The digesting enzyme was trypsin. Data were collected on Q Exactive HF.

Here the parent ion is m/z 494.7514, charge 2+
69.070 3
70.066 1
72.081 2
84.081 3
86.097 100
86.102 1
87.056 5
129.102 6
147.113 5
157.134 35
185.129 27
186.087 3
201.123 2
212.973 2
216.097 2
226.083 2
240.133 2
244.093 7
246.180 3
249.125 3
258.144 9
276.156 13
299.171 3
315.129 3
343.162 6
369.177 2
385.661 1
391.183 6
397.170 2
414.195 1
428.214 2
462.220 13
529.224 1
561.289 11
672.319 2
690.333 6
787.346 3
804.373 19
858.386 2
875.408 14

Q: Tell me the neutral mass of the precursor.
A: That works out to 987.488 Da: (m/z − 1.00728) × 2.

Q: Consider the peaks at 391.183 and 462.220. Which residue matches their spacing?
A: They sit 71.037 apart, and that matches alanine (A) (residue mass 71.037).

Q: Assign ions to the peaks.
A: 147.11 y1+, 276.16 y2+, 391.18 y3+, 462.22 y4+, 561.29 y5+, 690.33 y6+, 804.37 y7+, 875.41 y8+, 185.13 b2+, 299.17 b3+, 428.21 b4+, 129.10 y1-H2O+, 258.14 y2-H2O+, 672.32 y6-H2O+, 787.35 y7-NH3+, 858.39 y8-NH3+, 157.13 a2+, 186.09 int. AN, 216.10 int. NE-CO, 226.08 int. NE-H2O, 244.09 int. NE, 315.13 int. ANE, 343.16 int. NEV, 414.20 int. ANEV, 72.08 imm V, 84.08 imm K-NH3, 86.10 imm L/I, 87.06 imm N

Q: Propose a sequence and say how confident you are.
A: IANEVADEK
ID confidence: 0.99

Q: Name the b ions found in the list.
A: b2, b3 and b4.